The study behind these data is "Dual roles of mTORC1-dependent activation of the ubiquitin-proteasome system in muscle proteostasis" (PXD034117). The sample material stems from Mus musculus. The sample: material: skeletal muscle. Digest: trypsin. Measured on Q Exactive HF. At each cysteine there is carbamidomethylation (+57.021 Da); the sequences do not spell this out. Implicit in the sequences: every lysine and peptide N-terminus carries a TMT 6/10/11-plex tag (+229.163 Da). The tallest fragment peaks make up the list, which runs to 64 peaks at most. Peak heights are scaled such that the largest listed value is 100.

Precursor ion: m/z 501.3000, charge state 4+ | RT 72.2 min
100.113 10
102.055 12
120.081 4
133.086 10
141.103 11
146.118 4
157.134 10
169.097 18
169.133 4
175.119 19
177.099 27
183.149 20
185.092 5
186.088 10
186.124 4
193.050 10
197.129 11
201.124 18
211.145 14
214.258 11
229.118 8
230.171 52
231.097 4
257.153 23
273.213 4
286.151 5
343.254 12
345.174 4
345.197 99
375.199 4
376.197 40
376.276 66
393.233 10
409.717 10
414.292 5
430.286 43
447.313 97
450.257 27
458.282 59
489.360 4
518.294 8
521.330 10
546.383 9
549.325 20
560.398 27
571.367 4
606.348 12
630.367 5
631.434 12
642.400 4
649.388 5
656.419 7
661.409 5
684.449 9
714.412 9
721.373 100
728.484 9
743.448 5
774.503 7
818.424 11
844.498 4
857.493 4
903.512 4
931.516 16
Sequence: YGVGDPILTEPAIAK
Posterior probability: 0.99
Formula: C87[13C]8H154N18[15N]2O26 | Matched intensity: 53% | Cleavages seen: 12 of 14 | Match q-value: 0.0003 | Protein: Titin (Ttn, A2ASS6) | Location: 21257-21271 | Organism: Mus musculus | Neutral mass: 2001.171 Da
Fragment annotation:
mz,ion
721.373,b5
447.313,y2
376.276,y1
230.171,tag ion
430.286,y2-NH3
560.398,y3
450.257,b2
183.149,internal-PI-CO
549.325,b3
169.097,internal-PA
931.516,b7
211.145,internal-PI
606.348,b4
631.434,y4
102.055,imm(E)
141.103,internal-PA-CO
818.424,b6
393.233,b1
521.330,a3
728.484,y5
903.512,a7
231.097,internal-TE